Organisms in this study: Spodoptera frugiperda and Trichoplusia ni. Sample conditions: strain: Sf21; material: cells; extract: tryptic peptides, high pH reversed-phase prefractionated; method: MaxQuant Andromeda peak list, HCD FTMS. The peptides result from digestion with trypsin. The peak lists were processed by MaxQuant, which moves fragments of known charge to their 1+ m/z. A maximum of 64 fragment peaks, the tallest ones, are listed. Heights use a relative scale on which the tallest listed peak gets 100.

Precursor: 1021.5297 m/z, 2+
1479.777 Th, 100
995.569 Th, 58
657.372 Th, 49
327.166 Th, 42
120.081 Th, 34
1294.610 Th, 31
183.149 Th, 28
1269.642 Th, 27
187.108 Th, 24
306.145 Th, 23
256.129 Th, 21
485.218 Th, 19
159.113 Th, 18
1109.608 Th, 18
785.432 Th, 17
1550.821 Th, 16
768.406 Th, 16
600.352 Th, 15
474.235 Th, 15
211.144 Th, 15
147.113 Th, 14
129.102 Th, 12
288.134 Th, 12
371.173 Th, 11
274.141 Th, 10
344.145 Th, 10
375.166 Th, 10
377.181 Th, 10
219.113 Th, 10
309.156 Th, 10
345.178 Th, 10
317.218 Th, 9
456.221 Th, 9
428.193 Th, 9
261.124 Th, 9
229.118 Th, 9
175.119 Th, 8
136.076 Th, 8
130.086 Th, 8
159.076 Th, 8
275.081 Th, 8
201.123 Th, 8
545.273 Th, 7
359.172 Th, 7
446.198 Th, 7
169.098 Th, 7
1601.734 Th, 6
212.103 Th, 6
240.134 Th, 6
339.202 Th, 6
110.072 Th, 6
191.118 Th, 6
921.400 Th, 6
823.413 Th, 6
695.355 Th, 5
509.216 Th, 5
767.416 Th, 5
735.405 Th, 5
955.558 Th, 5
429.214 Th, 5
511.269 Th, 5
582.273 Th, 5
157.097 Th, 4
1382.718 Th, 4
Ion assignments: 120.081 imm(F), 129.102 y1-H2O, 130.086 y1-NH3, 147.113 y1, 159.076 SA internal, 159.113 a2, 169.098 b2-H2O, 183.149 PI-CO internal, 187.108 b2, 191.118 AF-CO internal, 211.144 PI internal, 212.103 NP internal, 219.113 AF internal, 256.129 b3-H2O, 274.141 b3, 275.081 C(cam)N internal, 288.134 SAF-H2O internal, 306.145 SAF internal, 317.218 y3, 327.166 b4-H2O, 339.202 PIQ internal, 345.178 b4, 371.173 PIC(cam) internal, 377.181 SAFA internal, 474.235 b5-H2O, 485.218 PIC(cam)N internal, 545.273 b6-H2O, 582.273 PIC(cam)NP internal, 600.352 y5, 657.372 y6, 695.355 PIC(cam)NPI internal, 768.406 y7-NH3, 785.432 y7, 995.569 y9, 1109.608 y10, 1269.642 y11, 1382.718 y12, 1479.777 y13, 1550.821 y14
Top hit: SVSAFAPIC(cam)NPIQGPWGIK
Confidence in the match: 0.99
Mods: carbamidomethylation on C9
Elemental formula: C94H144N24O25S
Protein match: S-formylglutathione hydrolase (SFRICE_026183, A0A2H1WY20)
Location: 207-225
Taxon: Spodoptera frugiperda
Measured neutral mass: 2041.045 Da